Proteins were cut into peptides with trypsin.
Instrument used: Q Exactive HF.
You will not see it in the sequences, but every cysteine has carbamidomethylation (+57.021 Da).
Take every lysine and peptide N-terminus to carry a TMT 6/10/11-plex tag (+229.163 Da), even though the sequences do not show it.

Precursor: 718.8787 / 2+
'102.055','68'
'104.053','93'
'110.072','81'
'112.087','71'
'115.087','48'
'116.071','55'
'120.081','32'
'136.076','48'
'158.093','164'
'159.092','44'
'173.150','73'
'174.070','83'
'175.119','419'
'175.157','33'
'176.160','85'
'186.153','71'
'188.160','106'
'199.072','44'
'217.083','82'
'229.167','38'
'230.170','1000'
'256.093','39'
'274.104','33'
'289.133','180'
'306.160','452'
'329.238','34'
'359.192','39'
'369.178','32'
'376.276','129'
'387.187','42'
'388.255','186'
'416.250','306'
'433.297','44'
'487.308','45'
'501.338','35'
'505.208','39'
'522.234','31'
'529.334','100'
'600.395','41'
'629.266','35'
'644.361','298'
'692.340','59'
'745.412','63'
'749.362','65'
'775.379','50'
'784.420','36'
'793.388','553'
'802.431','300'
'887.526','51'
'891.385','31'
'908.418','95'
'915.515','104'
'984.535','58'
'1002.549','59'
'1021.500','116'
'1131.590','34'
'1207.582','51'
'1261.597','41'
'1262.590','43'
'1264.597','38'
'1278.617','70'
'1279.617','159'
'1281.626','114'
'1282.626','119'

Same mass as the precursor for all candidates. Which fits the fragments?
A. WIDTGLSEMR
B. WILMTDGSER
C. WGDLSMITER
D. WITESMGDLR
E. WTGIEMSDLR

Answer: A
Matched fragment ions of the b and y series: 15 for A, 5 for B, 3 for C, 5 for D and 3 for E.

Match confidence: 99%
Peak annotations: 175.119 = y1 | 306.160 = y2 | 522.234 = y4 | 692.340 = y6 | 793.388 = y7 | 908.418 = y8 | 1021.500 = y9 | 416.250 = b1 | 529.334 = b2 | 644.361 = b3 | 745.412 = b4 | 802.431 = b5 | 915.515 = b6 | 1002.549 = b7 | 1131.590 = b8 | 158.093 = y1-NH3 | 289.133 = y2-NH3 | 505.208 = y4-NH3 | 775.379 = y7-H2O | 891.385 = y8-NH3 | 784.420 = b5-H2O | 984.535 = b7-H2O | 388.255 = a1 | 501.338 = a2 | 887.526 = a6 | 199.072 = int DT-H2O | 217.083 = int DT | 256.093 = int DTG-H2O | 274.104 = int DTG | 359.192 = int TGLS | 387.187 = int IDTG | 102.055 = imm E | 104.053 = imm M | 112.087 = imm R-NH3 | 159.092 = imm W | 230.170 = cleaved tag